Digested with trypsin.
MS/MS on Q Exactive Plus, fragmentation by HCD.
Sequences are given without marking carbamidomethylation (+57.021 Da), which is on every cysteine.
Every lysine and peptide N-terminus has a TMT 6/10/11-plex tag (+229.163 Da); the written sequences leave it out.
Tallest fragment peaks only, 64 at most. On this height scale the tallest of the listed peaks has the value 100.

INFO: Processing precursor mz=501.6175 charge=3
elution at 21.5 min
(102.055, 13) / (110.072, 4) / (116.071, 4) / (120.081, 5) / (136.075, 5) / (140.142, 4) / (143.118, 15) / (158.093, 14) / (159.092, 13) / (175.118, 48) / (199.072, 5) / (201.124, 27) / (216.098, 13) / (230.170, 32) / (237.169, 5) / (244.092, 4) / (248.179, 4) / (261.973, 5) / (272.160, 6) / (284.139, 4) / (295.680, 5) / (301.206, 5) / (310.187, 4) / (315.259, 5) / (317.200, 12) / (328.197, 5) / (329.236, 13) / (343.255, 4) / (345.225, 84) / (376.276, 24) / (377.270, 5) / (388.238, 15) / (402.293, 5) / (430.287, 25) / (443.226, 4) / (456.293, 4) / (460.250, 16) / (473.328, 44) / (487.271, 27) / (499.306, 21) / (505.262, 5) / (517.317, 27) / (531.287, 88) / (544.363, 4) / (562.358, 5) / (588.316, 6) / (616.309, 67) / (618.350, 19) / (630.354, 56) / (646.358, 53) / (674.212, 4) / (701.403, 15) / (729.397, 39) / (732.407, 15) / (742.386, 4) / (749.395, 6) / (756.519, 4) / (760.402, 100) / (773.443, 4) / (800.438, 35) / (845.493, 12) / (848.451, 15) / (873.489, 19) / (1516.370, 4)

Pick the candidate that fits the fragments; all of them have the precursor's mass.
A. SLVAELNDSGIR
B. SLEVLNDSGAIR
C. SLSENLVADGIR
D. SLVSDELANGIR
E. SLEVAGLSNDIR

C - SLSENLVADGIR.

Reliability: near certain
Explained peaks: 760.402 (b5), 531.287 (y5), 345.225 (y3), 630.354 (y6), 646.358 (b4), 175.118 (y1), 230.170 (tag ion), 517.317 (b3), 201.124 (LS internal), 430.287 (b2), 499.306 (b3-H2O), 873.489 (b6), 460.250 (y4), 732.407 (a5), 158.093 (y1-NH3), 216.098 (EN-CO internal), 102.055 (E immonium), 845.493 (a6), 317.200 (b1), 402.293 (a2), 328.197 (y3-NH3), 443.226 (y4-NH3), 742.386 (b5-H2O), 244.092 (EN internal)